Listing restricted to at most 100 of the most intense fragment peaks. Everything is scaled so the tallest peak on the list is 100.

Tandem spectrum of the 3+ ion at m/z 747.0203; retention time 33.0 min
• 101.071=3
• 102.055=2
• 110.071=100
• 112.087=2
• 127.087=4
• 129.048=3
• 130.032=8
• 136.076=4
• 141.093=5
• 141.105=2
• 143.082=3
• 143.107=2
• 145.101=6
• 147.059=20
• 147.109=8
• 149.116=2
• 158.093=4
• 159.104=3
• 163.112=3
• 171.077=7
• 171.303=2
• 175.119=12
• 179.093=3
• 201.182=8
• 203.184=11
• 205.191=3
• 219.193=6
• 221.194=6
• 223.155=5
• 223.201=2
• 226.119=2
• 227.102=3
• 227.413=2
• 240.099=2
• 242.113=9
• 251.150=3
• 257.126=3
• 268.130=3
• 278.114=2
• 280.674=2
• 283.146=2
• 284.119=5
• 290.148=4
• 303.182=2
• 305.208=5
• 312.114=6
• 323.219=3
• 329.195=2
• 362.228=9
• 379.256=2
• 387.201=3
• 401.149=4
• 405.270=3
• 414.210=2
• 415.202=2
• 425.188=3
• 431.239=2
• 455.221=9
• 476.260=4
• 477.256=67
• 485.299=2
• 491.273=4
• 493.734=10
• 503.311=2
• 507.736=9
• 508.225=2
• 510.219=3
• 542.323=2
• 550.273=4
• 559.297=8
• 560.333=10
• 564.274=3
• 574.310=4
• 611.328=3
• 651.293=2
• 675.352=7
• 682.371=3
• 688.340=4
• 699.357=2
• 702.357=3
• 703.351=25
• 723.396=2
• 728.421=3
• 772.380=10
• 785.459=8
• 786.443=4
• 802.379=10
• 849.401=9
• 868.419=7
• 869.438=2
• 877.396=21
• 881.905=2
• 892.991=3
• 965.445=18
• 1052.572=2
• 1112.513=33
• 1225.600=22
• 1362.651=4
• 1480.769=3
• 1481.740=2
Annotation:
y1+ +R	175.119
y3+ +GA	303.182
y4+ +Q	431.239
y5+ +Q	559.297
y6+ +E	688.340
y7+ +N	802.379
y8+ +Y	965.445
y9+ +F	1112.513
y10+ +L	1225.600
y11+ +H	1362.651
y14++ +PEC(pam)	881.905
b1+ +(itraq8)-G	362.228
b2+ +D	477.256
b3+ +P	574.310
b4+ +E	703.351
b5+ +C(pam)	877.396
b6++ +H	507.736
b7++ +L	564.274
y1-NH3+	158.093
y4-NH3+	414.210
int. HL-CO	223.155
int. PE	227.102
int. HL	251.150
int. QQ	257.126
int. YN	278.114
int. C(pam)H-CO	284.119
int. C(pam)H	312.114
int. PEC(pam)	401.149
int. PEC(pam)HL	651.293
imm. Q	101.071
imm. E	102.055
imm. H	110.071
imm. R-NH3	112.087
imm. Y	136.076
Call: (itraq8)-GDPEC(pam)HLFYNEQQGAR
P(correct): 0.90
Mods: an iTRAQ 8-plex tag on the N-terminus and propionamide on C5
Elemental formula: C89[13C]7H143N28[15N]O31S
Theoretical neutral mass: 2238.0431 Da
Bond coverage: 14 of 15
Stretches of unproven order: G14-A15

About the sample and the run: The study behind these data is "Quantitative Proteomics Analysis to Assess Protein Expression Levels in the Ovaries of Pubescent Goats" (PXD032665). Origin (species): Capra hircus. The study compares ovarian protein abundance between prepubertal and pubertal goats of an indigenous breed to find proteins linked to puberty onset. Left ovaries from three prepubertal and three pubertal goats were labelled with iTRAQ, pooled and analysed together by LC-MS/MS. The sample: strain: Anhui white goat; material: ovary; itraq mix: prepubertal and pubertal ovaries. Digestion was done with trypsin. These spectra were measured on Q Exactive HF.